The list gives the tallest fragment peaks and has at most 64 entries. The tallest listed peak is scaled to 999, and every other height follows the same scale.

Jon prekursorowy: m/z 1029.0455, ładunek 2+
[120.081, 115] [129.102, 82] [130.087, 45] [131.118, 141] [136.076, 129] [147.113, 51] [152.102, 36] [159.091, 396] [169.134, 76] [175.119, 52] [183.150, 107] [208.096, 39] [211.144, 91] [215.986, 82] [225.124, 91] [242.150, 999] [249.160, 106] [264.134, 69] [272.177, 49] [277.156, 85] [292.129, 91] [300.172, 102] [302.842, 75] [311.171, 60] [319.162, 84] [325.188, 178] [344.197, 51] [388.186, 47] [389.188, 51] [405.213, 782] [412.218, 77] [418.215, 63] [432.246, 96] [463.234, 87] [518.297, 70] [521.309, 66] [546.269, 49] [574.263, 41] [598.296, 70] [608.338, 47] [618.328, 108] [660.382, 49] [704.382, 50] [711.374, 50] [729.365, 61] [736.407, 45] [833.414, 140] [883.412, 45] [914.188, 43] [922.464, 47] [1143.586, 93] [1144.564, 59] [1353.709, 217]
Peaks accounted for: {"147.113": "y1 +K", "319.162": "y3 +GD", "432.246": "y4 +L", "618.328": "y5 +W", "833.414": "y7 +SQ", "1143.586": "y10 +NPV", "1353.709": "y12 +PI", "242.150": "b2 +IQ", "405.213": "b3 +Y", "518.297": "b4 +L", "704.382": "b5 +W", "129.102": "y1-H2O", "130.087": "y1-NH3", "729.365": "y6-NH3", "225.124": "b2-NH3", "388.186": "b3-NH3", "183.150": "internal PI-CO", "211.144": "internal PI", "249.160": "internal YL-CO", "264.134": "internal QY-CO", "272.177": "internal LW-CO", "277.156": "internal YL", "292.129": "internal QY", "300.172": "internal LW", "311.171": "internal NPV", "325.188": "internal PIN", "412.218": "internal PVSQ", "463.234": "internal YLW", "521.309": "internal PINPV", "598.296": "internal PVSQW", "608.338": "internal PINPVS", "136.076": "imm Y", "159.091": "imm W"}
ID: IQYLWPINPVSQWLGDK (very strong, 99%)
Calculated mass: 2056.0782 Da | Bonds covered: 10 of 16 | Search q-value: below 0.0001 | Protein match: Plasmid ATP-dependent helicase (PMI2480, B4EWU7) | Protein positions: 777-793 | Residues the ladder does not order: I1-Q2, P6-I7, N8-V10, S11-Q12, G15-D16

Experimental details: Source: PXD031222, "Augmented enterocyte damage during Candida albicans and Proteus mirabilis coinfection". The study's record names Candida albicans and Proteus mirabilis HI4320. Conditions of this sample: strain: HI4320; medium: KBM cell culture medium; treatment: none (unconditioned medium); time: 5 h. Proteolysis was carried out with trypsin. Run on Q Exactive HF.